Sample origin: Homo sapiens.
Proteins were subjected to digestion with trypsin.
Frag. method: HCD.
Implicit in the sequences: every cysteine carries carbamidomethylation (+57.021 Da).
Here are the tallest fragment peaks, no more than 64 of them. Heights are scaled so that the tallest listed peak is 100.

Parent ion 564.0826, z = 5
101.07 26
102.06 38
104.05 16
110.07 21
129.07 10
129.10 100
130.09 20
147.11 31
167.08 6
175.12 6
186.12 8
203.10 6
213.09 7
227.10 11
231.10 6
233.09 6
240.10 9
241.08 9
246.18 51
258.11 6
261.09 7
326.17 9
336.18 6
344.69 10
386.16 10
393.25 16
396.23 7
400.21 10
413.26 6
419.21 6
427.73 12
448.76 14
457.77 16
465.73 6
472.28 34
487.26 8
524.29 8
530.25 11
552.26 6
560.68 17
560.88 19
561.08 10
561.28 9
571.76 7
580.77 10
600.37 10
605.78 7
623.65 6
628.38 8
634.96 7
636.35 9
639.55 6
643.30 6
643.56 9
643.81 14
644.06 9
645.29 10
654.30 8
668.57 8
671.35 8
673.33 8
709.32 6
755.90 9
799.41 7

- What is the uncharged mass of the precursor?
  That works out to 2815.377 Da: (m/z − 1.00728) × 5.

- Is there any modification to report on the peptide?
  None.

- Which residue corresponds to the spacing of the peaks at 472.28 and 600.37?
  Subtraction gives 128.09, which matches the residue mass of lysine (K) (128.09).

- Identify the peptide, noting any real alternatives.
  #1 RKQEEQMETEQQNKDEGKKPEVK | near certain, 99%

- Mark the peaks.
  147.11 = y1; 246.18 = y2; 472.28 = y4; 600.37 = y5; 393.25 = y7++; 457.77 = y8++; 636.35 = y11++; 673.33 = y17+++; 413.26 = b3; 671.35 = b5; 336.18 = b5++; 799.41 = b6; 400.21 = b6++; 465.73 = b7++; 530.25 = b8++; 580.77 = b9++; 645.29 = b10++; 709.32 = b11++; 634.96 = b15+++; 129.10 = y1-H2O; 130.09 = y1-NH3; 448.76 = y8-H2O++; 755.90 = y13-NH3++; 396.23 = b3-NH3; 524.29 = b4-H2O; 571.76 = b9-H2O++; 560.68 = p-NH3^5; 186.12 = internal GK; 203.10 = internal ET-CO; 213.09 = internal ET-H2O; 227.10 = internal PE; 231.10 = internal ET; 233.09 = internal ME-CO; 240.10 = internal QE-H2O; 258.11 = internal QE; 261.09 = internal ME; 326.17 = internal PEV; 101.07 = Imm-Q; 102.06 = Imm-E; 104.05 = Imm-M; 560.88 = p-NH3^5 isotope; 561.08 = p-NH3^5 2nd isotope; 561.28 = p-NH3^5 3rd isotope

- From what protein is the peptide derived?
  PC4 and SFRS1-interacting protein (PSIP1, O75475), residues 316 to 338.

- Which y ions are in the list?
  y1, y2, y4, y5, y7, y8, y11 and y17.

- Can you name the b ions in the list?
  b3, b5, b6, b7, b8, b9, b10, b11 and b15.

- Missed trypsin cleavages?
  Missed cleavages: 4; C-terminal to R1, K2, K14 and K18.